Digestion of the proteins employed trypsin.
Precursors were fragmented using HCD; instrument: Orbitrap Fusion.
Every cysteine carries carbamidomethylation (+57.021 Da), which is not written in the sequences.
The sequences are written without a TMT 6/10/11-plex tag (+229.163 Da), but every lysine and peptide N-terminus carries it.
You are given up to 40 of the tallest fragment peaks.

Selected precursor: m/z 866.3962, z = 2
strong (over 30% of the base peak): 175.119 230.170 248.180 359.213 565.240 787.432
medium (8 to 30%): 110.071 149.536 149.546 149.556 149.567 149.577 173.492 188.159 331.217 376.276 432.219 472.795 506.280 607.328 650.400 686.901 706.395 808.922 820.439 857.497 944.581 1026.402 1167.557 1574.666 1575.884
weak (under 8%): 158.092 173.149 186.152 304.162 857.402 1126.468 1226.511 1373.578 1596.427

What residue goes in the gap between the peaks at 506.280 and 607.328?
gap=101.048; residue=threonine (T); residue mass=101.048

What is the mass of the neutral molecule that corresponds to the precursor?
Evaluating 2 × (m/z − 1.00728) gives 1730.778 Da.

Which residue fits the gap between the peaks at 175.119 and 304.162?
The gap is 129.043, which matches glutamate (E), residue mass 129.043.

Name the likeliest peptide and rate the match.
EFTVNMTDTCER - almost certain

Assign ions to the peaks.
y1-NH3	158.092
y1	175.119
tag ion	230.170
y2	304.162
a1	331.217
b1	359.213
b2	506.280
y4	565.240
b3	607.328
b4	706.395
b5	820.439
y8	1026.402
b8	1167.557
y10	1226.511
y11	1373.578

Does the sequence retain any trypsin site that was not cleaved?
Count: 0.

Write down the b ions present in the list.
b1, b2, b3, b4, b5 and b8.